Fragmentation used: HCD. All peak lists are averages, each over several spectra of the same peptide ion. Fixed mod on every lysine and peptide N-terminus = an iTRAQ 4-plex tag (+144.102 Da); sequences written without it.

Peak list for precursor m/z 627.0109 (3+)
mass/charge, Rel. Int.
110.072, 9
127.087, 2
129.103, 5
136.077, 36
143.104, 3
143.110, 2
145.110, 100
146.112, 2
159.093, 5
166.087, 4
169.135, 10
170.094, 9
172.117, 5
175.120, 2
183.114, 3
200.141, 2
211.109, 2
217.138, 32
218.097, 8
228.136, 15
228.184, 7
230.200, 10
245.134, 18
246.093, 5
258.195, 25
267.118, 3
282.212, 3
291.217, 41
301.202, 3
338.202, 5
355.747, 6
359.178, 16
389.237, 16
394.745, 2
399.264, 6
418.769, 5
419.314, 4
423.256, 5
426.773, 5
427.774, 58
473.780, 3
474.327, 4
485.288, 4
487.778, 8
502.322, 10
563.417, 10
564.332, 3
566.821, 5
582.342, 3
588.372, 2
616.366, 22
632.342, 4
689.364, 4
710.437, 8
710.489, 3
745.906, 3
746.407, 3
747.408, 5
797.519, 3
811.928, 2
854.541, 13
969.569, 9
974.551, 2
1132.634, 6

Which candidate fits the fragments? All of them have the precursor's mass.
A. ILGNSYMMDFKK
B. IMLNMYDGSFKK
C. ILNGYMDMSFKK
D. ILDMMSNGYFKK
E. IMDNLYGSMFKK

IMLNMYDGSFKK, listed as B. The number of matched b and y ions is 7 for A, 22 for B, 9 for C, 7 for D and 9 for E.

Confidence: near certain
Interpreted peaks: 136.077 -> imm Y; 145.110 -> tag ion; 146.112 -> y1++; 200.141 -> int LN-CO; 217.138 -> int ML-CO; 218.097 -> int NM-CO; 228.136 -> int LN; 230.200 -> a1; 245.134 -> int ML; 246.093 -> int NM; 258.195 -> b1; 282.212 -> y2++; 291.217 -> y1; 355.747 -> y3++; 359.178 -> int MLN; 389.237 -> b2; 399.264 -> y4++; 418.769 -> y5-H2O++; 427.774 -> y5++; 474.327 -> a3; 485.288 -> y6++; 502.322 -> b3; 563.417 -> y2; 564.332 -> int GSFK; 566.821 -> y7++; 588.372 -> a4; 616.366 -> b4; 632.342 -> y8++; 689.364 -> y9++; 710.489 -> y3; 745.906 -> y10++; 746.407 -> y10++ iso1; 747.408 -> b5; 797.519 -> y4; 854.541 -> y5; 969.569 -> y6; 1132.634 -> y7